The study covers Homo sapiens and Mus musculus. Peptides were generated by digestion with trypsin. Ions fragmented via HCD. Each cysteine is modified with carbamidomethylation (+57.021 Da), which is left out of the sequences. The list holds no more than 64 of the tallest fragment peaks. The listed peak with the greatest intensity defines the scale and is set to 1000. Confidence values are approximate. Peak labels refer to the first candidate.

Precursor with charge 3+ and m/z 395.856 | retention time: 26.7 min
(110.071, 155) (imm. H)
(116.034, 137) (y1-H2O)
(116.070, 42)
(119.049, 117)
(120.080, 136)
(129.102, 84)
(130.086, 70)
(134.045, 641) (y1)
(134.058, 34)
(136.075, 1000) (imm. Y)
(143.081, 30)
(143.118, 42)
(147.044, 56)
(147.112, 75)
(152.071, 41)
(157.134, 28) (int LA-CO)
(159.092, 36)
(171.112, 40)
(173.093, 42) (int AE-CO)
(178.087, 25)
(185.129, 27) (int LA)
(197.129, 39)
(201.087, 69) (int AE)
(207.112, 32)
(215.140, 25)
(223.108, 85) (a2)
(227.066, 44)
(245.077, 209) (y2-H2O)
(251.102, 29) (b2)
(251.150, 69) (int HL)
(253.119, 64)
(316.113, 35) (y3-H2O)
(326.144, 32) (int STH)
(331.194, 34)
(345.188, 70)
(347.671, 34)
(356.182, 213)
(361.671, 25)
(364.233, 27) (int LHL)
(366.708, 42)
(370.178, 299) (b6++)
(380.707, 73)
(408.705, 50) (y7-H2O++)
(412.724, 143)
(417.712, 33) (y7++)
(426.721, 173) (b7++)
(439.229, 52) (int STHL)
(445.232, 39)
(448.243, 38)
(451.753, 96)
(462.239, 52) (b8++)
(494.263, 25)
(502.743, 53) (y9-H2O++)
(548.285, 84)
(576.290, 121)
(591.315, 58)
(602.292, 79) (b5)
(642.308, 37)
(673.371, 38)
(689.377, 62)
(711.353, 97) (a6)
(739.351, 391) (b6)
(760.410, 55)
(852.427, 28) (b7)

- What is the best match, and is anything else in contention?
  YSTHLHLAED (0.99)